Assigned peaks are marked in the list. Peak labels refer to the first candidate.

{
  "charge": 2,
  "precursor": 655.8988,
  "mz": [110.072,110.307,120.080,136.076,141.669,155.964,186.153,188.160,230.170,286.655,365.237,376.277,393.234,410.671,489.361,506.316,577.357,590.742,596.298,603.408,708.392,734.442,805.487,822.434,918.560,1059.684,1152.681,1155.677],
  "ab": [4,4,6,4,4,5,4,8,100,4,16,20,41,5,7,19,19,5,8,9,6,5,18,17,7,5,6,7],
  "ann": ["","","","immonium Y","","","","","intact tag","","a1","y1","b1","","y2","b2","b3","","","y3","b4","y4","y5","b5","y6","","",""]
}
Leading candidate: (tmt)-YLAMNLK(tmt)
ID confidence: confident
Close rivals: none in contention
Modified residues: a TMT 6/10/11-plex tag on the N-terminus and a TMT 6/10/11-plex tag on K7; Elemental formula: C55[13C]8H105N11[15N]2O14S; Precursor error: -0.2 ppm; Taxon: Homo sapiens; Neutral mass: 1309.783 Da; Stretches of unproven order: none

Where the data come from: The sample derives from Homo sapiens. The sample: material: lysate mix of HEK293, K-562, HepG2 cells and placenta; method: kinobeads pull-down, TMT labelled. Cleavage enzyme: trypsin.